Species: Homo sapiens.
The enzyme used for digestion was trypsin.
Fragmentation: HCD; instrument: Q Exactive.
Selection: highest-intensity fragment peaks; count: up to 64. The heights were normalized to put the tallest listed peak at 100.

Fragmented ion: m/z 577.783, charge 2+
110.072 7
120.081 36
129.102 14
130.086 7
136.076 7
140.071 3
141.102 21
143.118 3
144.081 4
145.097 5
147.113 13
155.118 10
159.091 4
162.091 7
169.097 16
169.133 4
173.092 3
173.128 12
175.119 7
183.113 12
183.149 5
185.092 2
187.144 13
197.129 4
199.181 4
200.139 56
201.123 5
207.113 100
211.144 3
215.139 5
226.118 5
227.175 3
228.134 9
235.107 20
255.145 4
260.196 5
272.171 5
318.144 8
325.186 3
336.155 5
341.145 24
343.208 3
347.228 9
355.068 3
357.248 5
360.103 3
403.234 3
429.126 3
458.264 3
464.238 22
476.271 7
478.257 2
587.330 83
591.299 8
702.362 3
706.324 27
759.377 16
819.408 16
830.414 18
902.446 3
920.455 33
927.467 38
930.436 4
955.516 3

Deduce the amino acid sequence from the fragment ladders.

Precursor: m/z 577.783; charge: 2+; neutral mass: 1153.551 Da.

For the y series, read from the C-terminus and start from water plus a proton (19.018):
y1 147.113: +128.095 = K
y2 260.196: +113.083 = L/I
y3 347.228: +87.032 = S
y4 476.271: +129.043 = E
y5 591.299: +115.028 = D
y6 706.324: +115.025 = D
y7 819.408: +113.084 = L/I
y8 920.455: +101.047 = T
End of the y ladder to MH+: 234.10 = tentatively A + Y, or F + S, or H + P, order unknown

b series, N-terminal residue first, counted from a proton (1.007):
b2 235.107: +234.100 = tentatively A + Y, or F + S, or H + P, order unknown
b3 336.155: +101.048 = T

That gives {234.100}TLDDESLK; these steps do not settle the rest. Leu and Ile weigh the same, so both are written L.

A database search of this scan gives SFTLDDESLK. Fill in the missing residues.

234.100 Da is SF, whose residues add up to 234.100.
Peptide mass: 1153.550 Da (calculated).

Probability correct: 99%
Identified fragments: 207.113 (a2+) | 120.081 (immonium F) | 920.455 (y8+) | 706.324 (y6+) | 235.107 (b2+) | 819.408 (y7+) | 129.102 (y1-H2O+) | 147.113 (y1+) | 347.228 (y3+) | 591.299 (y5+) | 318.144 (b3-H2O+) | 476.271 (y4+) | 130.086 (y1-NH3+) | 336.155 (b3+) | 260.196 (y2+) | 902.446 (y8-H2O+) | 360.103 (internal DDE) | 458.264 (y4-H2O+)